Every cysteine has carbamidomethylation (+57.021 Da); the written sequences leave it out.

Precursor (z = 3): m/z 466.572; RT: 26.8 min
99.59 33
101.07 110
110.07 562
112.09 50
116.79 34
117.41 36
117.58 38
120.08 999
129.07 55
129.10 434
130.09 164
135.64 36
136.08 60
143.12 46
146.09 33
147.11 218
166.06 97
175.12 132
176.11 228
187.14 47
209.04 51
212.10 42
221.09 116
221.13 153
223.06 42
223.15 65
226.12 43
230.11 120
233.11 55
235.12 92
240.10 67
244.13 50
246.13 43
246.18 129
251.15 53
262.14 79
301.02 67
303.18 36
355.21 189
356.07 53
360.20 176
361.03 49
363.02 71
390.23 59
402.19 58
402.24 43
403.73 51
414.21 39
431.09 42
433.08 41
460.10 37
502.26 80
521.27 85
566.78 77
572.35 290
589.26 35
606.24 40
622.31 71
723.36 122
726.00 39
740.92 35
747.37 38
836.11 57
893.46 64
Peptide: FTQQGLTTMKDK [99%]
Monoisotopic mass: 1396.7021 Da
Explained intensity: 42%
Protein: GYD family protein (NITMOv2_0430, A0A0K2G7B1)
Protein's organism: Nitrospira moscoviensis
Stretches of unproven order: F1-Q4, G5-L6
Assigned peaks:
101.07: imm. Q
120.08: imm. F
129.10: y_1-H2O
130.09: y_1-NH3
147.11: y_1
221.13: a_2
244.13: y_2-H2O
262.14: y_2
390.23: y_3
502.26: y_9-H2O++
521.27: y_4
566.78: y_10-NH3++
622.31: y_5
723.36: y_6
893.46: y_8

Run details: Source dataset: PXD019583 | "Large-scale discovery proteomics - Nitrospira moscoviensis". Species sampled: Nitrospira moscoviensis. The digest was prepared with trypsin. Instrument | Q Exactive.